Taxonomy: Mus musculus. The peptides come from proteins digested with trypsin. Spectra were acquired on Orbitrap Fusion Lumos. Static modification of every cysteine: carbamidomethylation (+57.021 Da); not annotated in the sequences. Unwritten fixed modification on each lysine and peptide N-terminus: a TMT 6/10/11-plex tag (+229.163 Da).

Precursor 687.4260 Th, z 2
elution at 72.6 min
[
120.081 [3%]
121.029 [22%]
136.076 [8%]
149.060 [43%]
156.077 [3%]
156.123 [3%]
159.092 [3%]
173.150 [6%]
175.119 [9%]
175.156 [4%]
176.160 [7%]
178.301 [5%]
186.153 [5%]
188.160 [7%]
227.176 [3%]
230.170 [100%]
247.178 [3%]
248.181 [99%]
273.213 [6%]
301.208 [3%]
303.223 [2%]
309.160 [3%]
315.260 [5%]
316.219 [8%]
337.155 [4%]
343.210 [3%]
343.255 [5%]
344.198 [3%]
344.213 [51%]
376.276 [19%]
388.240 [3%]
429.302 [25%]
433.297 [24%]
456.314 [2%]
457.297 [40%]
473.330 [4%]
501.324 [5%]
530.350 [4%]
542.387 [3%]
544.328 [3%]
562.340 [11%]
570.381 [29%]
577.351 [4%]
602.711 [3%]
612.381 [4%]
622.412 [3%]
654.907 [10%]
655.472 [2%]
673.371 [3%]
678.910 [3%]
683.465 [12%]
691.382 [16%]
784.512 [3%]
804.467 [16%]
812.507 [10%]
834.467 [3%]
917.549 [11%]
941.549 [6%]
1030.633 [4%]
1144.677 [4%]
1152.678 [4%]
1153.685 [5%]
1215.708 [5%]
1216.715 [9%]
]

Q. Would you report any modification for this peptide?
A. Nope.

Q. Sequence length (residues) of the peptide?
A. 8 residues long.

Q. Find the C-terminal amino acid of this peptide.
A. Lysine, written K.

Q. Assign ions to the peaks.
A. 230.170 whole tag; 316.219 a1; 344.213 b1; 376.276 y1; 429.302 a2; 433.297 y2; 457.297 b2; 542.387 a3; 544.328 y3-H2O; 562.340 y3; 570.381 b3; 655.472 a4; 673.371 y4-H2O; 678.910 prec-NH3++; 683.465 b4; 691.382 y4; 784.512 a5; 804.467 y5; 812.507 b5; 917.549 y6; 941.549 b6; 1030.633 y7

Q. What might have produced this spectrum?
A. NIILEEGK [secure]